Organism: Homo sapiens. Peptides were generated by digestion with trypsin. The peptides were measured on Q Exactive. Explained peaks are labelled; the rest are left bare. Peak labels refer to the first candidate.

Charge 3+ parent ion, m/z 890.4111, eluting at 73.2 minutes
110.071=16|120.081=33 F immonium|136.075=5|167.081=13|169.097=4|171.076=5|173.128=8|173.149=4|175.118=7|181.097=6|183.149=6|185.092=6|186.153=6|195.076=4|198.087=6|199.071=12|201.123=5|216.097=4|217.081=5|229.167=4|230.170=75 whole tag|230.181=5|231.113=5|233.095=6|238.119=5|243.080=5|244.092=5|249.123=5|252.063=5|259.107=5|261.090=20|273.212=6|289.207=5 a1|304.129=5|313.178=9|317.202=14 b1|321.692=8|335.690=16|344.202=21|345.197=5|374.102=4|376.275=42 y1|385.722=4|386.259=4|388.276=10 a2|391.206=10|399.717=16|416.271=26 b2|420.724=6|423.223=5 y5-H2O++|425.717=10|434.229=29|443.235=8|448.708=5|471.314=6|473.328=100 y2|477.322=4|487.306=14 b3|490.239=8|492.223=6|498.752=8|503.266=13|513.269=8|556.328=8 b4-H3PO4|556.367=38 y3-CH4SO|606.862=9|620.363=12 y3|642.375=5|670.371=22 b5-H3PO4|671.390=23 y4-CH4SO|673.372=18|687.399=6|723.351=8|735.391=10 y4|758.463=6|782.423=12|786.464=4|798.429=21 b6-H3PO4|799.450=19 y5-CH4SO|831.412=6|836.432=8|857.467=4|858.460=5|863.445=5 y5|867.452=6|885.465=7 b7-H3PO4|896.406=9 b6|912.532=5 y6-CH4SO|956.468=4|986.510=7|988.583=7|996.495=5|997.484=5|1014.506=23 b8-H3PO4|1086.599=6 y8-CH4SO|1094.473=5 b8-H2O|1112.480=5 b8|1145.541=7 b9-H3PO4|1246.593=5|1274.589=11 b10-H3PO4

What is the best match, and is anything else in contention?
[+229.1629]-SVAS[+79.9663]NQSEMEFSSLQDM[+15.9949]PK[+229.1629], almost certain, 99%

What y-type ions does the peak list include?
y1, y2, y3, y4 and y5.

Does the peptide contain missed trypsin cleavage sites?
Count: 0.